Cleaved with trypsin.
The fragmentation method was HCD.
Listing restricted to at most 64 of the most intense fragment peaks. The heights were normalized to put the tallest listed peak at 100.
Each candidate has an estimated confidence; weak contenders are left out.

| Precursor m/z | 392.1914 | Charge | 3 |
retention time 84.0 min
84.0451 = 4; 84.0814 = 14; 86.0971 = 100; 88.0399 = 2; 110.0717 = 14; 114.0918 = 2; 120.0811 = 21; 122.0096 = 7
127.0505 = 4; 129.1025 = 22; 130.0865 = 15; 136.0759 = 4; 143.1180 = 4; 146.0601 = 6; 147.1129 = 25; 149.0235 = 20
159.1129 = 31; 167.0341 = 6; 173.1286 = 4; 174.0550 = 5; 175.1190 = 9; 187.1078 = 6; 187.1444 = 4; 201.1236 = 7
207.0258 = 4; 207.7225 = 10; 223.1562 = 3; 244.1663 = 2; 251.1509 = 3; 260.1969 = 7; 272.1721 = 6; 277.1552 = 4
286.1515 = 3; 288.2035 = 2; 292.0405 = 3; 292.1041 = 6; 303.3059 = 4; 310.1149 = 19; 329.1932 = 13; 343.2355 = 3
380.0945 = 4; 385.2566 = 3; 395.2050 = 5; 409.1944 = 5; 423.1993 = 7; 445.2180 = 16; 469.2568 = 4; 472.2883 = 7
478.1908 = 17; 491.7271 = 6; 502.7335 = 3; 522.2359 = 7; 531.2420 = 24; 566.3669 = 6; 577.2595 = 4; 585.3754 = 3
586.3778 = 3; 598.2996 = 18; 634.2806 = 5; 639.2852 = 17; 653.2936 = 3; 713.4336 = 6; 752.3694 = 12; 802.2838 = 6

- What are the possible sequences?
  IGDHITEC[+45.9877]LK (0.99)

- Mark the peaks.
  84.0451  imm. E-H2O
84.0814  imm. K-NH3
86.0971  imm. L/I
88.0399  imm. D
110.0717  imm. H
129.1025  y(1)-H2O+
130.0865  y(1)-NH3+
143.1180  a(2)+
147.1129  y(1)+
223.1562  int HI-CO
251.1509  int HI
260.1969  y(2)+
310.1149  int GDH
380.0945  int TEC[+45.9877]
395.2050  a(4)+
409.1944  y(3)+
423.1993  b(4)+
445.2180  y(7)++
502.7335  y(8)++
522.2359  y(9)-H2O++
531.2420  y(9)++
639.2852  y(5)+
752.3694  y(6)+

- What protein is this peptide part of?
  Chromodomain-helicase-DNA-binding protein 1 (Chd1, P40201), residues 1454 to 1463.

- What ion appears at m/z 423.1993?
  Ion: b(4)+. m/z: 423.1993. Corresponds to the first 4 residues (IGDH), charge 1+.

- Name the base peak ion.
  Peak at m/z 86.0971, assigned imm. L/I: the immonium ion of leucine or isoleucine.

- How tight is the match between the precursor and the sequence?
  Calculated m/z 392.1913 implies an error of +0.1 ppm.